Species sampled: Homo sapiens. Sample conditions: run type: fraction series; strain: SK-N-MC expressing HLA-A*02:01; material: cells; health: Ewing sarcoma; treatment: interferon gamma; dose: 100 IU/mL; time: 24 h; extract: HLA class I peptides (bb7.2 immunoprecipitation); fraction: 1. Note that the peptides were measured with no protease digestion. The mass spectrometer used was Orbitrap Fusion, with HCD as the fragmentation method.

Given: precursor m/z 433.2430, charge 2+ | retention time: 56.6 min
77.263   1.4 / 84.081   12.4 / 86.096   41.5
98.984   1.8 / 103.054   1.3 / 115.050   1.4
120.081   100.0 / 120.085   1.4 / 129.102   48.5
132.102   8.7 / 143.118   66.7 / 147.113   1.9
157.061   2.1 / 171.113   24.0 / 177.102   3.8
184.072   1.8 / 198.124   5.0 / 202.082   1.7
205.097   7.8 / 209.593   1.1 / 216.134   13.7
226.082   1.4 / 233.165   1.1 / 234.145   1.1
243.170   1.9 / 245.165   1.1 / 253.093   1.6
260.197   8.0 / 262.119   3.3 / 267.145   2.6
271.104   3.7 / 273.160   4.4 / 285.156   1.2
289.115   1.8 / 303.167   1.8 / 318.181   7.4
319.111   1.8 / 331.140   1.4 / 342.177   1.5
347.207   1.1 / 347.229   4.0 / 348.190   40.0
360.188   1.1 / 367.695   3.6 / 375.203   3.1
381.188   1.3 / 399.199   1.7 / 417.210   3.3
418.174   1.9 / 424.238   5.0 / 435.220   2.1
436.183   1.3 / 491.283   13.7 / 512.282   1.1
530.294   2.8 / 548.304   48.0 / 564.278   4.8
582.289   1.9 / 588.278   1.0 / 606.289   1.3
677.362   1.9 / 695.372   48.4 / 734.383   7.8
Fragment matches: {"y1 +I": 132.102, "y2 +K": 260.197, "y3 +S": 347.229, "y5 +GS": 491.283, "y6 +G": 548.304, "y7 +F": 695.372, "y7++": 348.190, "b2 +GL": 171.113, "b3 +F": 318.181, "b4 +G": 375.203, "b7 +GSS": 606.289, "b8 +K": 734.383, "b8++": 367.695, "y2-NH3": 243.170, "y6-H2O": 530.294, "y7-H2O": 677.362, "b7-H2O": 588.278, "a2": 143.118, "a4": 347.207, "p-H2O++": 424.238, "GG internal": 115.050, "FG-CO internal": 177.102, "GGS-H2O internal": 184.072, "SK-H2O internal": 198.124, "GGS internal": 202.082, "FG internal": 205.097, "SK internal": 216.134, "FGG internal": 262.119, "SSK-H2O internal": 285.156, "GGSS internal": 289.115, "SSK internal": 303.167, "GSSK internal": 360.188, "imm K-NH3": 84.081, "imm L/I": 86.096, "imm F": 120.081}
Best hit: GLFGGSSKI (confident)
Formula: C39H64N10O12; Share of listed intensity explained: 83%; Bonds covered: 6 of 8; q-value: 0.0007; Species: Homo sapiens; Measured neutral mass: 864.471 Da; Order taken from the database: G1-L2, G5-S6